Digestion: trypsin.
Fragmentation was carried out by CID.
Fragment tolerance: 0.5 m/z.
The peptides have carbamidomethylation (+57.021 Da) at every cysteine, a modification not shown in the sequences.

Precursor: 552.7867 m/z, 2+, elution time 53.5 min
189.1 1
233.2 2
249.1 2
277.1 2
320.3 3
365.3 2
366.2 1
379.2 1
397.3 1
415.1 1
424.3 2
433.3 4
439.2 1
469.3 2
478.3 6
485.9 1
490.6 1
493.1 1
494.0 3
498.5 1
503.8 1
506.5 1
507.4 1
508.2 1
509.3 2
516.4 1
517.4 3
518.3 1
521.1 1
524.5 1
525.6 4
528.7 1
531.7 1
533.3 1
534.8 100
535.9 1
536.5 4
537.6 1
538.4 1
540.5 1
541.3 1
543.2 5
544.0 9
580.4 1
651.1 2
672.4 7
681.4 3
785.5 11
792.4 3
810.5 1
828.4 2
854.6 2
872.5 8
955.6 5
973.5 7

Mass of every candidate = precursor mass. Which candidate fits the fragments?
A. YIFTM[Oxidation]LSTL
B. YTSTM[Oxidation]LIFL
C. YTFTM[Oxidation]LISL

The answer is YIFTM[Oxidation]LSTL, option A.

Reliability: 99%
Marked peaks: y2 233.2, b2 277.1, y3 320.3, b3 424.3, y4 433.3, p-H2O++ 544.0, b5 672.4, y6 681.4, b6 785.5, y7 828.4, b7 872.5, b8-H2O 955.6, b8 973.5